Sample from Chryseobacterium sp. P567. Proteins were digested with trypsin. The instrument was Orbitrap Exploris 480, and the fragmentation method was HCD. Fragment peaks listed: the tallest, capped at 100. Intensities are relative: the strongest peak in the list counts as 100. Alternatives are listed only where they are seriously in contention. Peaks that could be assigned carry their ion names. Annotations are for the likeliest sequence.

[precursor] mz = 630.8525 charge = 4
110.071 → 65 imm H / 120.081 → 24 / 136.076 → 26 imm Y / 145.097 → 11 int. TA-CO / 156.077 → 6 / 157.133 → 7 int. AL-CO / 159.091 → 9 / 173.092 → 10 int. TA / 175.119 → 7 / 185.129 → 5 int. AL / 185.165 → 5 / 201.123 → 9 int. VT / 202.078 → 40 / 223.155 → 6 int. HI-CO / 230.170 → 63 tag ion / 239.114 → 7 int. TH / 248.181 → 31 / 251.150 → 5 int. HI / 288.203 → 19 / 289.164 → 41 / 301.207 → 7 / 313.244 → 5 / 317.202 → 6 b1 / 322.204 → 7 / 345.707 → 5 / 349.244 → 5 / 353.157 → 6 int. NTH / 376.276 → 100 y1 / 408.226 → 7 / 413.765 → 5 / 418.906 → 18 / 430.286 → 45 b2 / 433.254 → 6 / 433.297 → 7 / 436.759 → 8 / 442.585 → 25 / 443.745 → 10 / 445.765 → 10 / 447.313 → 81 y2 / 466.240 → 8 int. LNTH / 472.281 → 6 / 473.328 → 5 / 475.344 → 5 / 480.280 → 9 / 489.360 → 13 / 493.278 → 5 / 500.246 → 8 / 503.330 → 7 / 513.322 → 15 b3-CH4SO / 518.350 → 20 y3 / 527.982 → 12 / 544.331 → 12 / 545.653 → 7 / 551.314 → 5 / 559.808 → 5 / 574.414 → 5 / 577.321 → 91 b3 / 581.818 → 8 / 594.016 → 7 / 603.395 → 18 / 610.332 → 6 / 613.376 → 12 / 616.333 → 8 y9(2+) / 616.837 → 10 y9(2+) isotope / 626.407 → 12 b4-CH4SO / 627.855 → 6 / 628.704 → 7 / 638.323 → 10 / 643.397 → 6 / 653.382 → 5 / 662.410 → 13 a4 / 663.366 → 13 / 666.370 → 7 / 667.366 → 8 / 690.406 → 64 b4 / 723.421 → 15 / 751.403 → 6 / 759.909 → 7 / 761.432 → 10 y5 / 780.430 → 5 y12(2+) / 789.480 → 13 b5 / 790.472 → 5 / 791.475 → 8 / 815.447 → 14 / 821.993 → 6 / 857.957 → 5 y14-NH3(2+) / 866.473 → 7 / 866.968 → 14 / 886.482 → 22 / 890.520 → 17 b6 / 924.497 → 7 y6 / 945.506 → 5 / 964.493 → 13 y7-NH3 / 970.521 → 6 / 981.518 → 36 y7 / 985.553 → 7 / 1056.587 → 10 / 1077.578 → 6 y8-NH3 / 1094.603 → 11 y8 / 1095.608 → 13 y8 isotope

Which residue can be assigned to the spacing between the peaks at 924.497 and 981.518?
The two peaks differ by 57.021; this matches glycine (G), residue mass 57.021.

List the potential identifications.
#1 (+229.16)-SLM(+15.99)LVTALNTHIGYENAAK(+229.16) | confident, 99%